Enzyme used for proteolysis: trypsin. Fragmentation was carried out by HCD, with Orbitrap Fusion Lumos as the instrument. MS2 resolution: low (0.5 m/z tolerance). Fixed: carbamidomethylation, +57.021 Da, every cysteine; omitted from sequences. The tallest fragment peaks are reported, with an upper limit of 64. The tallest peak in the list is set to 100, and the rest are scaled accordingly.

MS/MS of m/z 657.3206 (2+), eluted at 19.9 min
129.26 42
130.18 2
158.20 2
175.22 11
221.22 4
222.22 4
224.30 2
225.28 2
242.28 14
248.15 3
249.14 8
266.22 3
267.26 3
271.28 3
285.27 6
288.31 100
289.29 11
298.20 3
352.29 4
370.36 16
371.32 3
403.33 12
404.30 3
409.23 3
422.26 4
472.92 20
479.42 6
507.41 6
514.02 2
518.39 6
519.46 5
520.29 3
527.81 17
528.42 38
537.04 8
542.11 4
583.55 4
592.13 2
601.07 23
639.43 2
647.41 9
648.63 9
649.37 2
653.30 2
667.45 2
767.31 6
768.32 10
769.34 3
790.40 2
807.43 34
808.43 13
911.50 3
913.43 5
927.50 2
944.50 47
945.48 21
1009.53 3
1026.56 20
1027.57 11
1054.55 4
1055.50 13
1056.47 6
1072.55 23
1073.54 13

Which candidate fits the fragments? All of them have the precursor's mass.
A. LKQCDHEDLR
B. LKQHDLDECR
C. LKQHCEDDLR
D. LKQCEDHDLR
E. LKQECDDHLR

Best fit: C

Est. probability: 0.99
Ions assigned:
y2	288.31
y7	944.50
y6	807.43
y8	1072.55
y9²⁺	601.07
y7 iso1	945.48
b8	1026.56
y7²⁺	472.92
y8-H2O²⁺	527.81
b3	370.36
b2	242.28
y6 iso1	808.43
y8-NH3	1055.50
y8 iso1	1073.54
y3	403.33
b8 iso1	1027.57
y1	175.22
y5	647.41
y8-NH3 iso1	1056.47
a4	479.42
b4	507.41
y4	518.39
b3-H2O	352.29
y8-H2O	1054.55
b7	911.50
y2-NH3	271.28
b8-NH3	1009.53
b3 iso1	371.32
b2-NH3	225.28
a5	639.43
b2-H2O	224.30
b5-H2O	649.37
y6-NH3	790.40
b5	667.45
y7-NH3	927.50
y1-NH3	158.20